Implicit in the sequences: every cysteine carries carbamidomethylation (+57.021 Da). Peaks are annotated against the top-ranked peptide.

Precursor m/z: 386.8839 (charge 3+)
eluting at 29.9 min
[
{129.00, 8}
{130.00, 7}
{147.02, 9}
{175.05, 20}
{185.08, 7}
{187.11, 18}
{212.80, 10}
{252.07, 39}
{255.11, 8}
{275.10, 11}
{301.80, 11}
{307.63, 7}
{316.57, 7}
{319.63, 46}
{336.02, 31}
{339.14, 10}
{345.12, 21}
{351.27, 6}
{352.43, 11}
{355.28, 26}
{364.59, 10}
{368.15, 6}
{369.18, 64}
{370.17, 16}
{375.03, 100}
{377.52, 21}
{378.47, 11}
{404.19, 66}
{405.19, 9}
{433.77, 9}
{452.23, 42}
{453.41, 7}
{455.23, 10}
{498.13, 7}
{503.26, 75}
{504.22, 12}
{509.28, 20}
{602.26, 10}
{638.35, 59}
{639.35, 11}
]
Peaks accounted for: 147.02 is y1+ +K; 275.10 is y2+ +Q; 404.19 is y3+ +E; 503.26 is y4+ +V; 252.07 is y4++; 316.57 is y5++ +E; 345.12 is y6++ +G; 307.63 is y5-H2O++; 339.14 is b3-H2O+; 452.23 is b4-H2O+; 509.28 is b5-H2O+; 255.11 is b5-H2O++; 319.63 is b6-H2O++; 369.18 is b7-H2O++; 433.77 is b8-H2O++; 405.19 is y3+ M+1; 453.41 is b4-H2O+ M+1; 504.22 is y4+ M+1
Proposed peptide: EKVLGEVEQK (very high, 99%)
Modified residues: none
Formula: C50H87N13O18
Theoretical neutral mass: 1157.6292 Da
Error: +0.6 ppm
Protein match: AbrB family transcriptional regulator (Stage V sporulation protein T) (HNR31_003528, A0A7V9Z9T9)
Position in protein: 154-163
Protein's organism: Thermaerobacillus caldiproteolyticus
Neutral mass: 1157.630 Da
Stretches of unproven order: E1-L4

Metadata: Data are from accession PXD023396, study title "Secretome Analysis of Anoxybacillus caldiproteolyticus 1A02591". Taxonomy: Thermaerobacillus caldiproteolyticus. Sample conditions: strain: 1A02591; material: culture supernatant (secretome); medium: casein medium (0.3% casein, 0.2% yeast extract, artificial seawater, pH 7.5); time: 12 h growth at 55°C; extract: TCA/acetone precipitated proteins, trypsin digest; genome: JAEILW000000000. The enzyme used for digestion was trypsin. Spectra were recorded on LTQ Orbitrap Elite using CID fragmentation. Fragment tolerance: 0.5 m/z.